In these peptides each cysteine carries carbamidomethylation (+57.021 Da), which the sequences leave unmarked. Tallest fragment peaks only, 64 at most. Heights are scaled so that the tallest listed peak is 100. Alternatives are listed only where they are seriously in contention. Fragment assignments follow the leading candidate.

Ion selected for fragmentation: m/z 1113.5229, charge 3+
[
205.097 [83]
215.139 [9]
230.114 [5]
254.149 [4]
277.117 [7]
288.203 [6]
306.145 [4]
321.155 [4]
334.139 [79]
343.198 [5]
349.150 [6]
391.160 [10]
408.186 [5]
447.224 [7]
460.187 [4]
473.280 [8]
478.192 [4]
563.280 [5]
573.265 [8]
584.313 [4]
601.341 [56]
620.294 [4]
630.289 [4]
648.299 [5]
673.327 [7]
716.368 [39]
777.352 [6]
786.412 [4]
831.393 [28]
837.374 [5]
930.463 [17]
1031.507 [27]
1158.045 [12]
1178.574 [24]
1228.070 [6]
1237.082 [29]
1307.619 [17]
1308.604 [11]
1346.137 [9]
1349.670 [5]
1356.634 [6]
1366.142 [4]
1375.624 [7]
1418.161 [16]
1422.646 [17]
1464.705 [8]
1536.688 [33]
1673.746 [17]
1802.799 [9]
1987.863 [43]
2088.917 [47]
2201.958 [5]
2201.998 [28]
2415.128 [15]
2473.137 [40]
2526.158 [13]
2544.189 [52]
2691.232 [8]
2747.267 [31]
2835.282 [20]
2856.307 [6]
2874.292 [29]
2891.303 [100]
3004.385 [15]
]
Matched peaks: 288.203 is y2, 473.280 is y4, 601.341 is y5, 716.368 is y6, 831.393 is y7, 930.463 is y8, 1031.507 is y9, 1178.574 is y10, 1307.619 is y11, 1422.646 is y12, 1536.688 is y13, 1673.746 is y14, 837.374 is y14(2+), 1802.799 is y15, 1987.863 is y17, 2088.917 is y18, 2201.998 is y19, 1158.045 is y20(2+), 2473.137 is y22, 1237.082 is y22(2+), 2544.189 is y23, 1346.137 is y24(2+), 1418.161 is y26(2+), 205.097 is b2, 334.139 is b3, 447.224 is b4, 648.299 is b7, 584.313 is y5-NH3, 1228.070 is y22-H2O(2+), 2526.158 is y23-H2O, 1366.142 is y25-NH3(2+), 573.265 is b6-H2O, 630.289 is b7-H2O, 777.352 is b8-H2O, 306.145 is a3, 215.139 is int(TL), 230.114 is int(AGT), 277.117 is int(FE), 343.198 is int(AGTL), 349.150 is int(GSGF)
Assignment: GFEIGSGFAGTLLTGQEHNDEFTVDDQGQIR 0.99
Elemental formula: C144H216N40O52; Calculated monoisotopic mass: 3337.5487 Da; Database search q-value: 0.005; Protein match: Chorismate synthase (aroC, B1XIM6); Location: 246-276; Stretches of unproven order: G1-F2, S6-G7, G10-T11, G15-Q16, G28-Q29, I30-R31

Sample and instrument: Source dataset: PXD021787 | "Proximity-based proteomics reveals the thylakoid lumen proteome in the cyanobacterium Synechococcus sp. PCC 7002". Organisms in this study: Synechococcus sp. and Picosynechococcus sp. PCC 7002. Recorded for this sample: strain: PCC 7002; material: cells; medium: A+ medium, 37 °C, continuous light; treatment: biotin-phenol 2.5 mM 30 min then H2O2 10 mM 1 min (APEX2 labelling); extract: streptavidin enrichment of biotinylated proteins, on-bead trypsin digest. The peptides result from digestion with trypsin. The mass spectrometer used for acquisition was Q Exactive HF-X. Note that fragments of known charge are reported as if singly charged.